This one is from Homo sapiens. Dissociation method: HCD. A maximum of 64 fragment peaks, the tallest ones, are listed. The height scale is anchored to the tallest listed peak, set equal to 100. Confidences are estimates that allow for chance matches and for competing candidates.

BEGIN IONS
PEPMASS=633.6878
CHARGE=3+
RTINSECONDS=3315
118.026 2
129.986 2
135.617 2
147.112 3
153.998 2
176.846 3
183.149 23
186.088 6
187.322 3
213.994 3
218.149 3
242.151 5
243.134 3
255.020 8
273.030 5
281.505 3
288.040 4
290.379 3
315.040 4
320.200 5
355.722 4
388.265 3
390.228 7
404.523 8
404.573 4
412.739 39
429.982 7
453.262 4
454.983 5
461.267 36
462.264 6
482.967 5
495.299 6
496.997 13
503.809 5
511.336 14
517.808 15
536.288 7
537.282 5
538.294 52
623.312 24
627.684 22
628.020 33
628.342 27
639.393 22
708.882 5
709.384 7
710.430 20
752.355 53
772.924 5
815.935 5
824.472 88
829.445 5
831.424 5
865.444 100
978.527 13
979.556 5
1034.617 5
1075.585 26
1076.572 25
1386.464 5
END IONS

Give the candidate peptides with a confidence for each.
RQLLQANPILESFGNAK 99%

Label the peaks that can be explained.
865.444 = y8; 824.472 = b7; 752.355 = y7; 538.294 = y10(2+); 412.739 = b7(2+); 461.267 = b8(2+); 628.020 = p-NH3(3+); 1075.585 = y10; 623.312 = y6; 627.684 = p-H2O(3+); 639.393 = b5; 710.430 = b6; 517.808 = b9(2+); 511.336 = b4; 978.527 = y9; 536.288 = y5; 186.088 = internal-AN; 1034.617 = b9; 320.200 = b5(2+); 242.151 = internal-QL; 355.722 = b6(2+); 243.134 = internal-LE; 218.149 = y2; 147.112 = y1

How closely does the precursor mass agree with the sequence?
With a calculated m/z of 633.6864, the error comes to +2.2 ppm.